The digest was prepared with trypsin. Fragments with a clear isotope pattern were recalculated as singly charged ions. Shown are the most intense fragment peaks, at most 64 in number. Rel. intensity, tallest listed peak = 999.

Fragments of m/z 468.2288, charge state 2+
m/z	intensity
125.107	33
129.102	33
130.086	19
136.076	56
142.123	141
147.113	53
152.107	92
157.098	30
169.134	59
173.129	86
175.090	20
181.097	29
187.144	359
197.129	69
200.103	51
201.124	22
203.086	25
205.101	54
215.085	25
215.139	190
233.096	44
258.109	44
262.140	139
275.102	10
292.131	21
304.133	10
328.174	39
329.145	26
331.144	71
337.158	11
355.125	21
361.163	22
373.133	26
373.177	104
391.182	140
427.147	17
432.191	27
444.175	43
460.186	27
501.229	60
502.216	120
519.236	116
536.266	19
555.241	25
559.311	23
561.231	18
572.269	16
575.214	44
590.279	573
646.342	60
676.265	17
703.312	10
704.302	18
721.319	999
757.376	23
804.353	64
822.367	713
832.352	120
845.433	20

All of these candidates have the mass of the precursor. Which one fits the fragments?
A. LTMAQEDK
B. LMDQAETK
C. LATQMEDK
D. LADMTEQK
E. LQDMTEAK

Candidate A, LTMAQEDK.

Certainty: very high, 99%
Marked peaks:
129.102,y(1)-H2O
130.086,y(1)-NH3
147.113,y(1)
175.090,int. MA-CO
187.144,a(2)
197.129,b(2)-H2O
200.103,int. AQ
203.086,int. MA
205.101,int. TM-CO
215.085,int. TM-H2O
215.139,b(2)
233.096,int. TM
258.109,int. QE
262.140,y(2)
304.133,int. TMA
329.145,int. AQE
331.144,int. MAQ
355.125,int. QED-H2O
361.163,y(6)++
373.133,int. QED
391.182,y(3)
432.191,int. TMAQ
444.175,int. AQED
460.186,int. MAQE
501.229,y(4)-H2O
502.216,y(4)-NH3
519.236,y(4)
572.269,y(5)-H2O
590.279,y(5)
703.312,y(6)-H2O
721.319,y(6)
804.353,y(7)-H2O
822.367,y(7)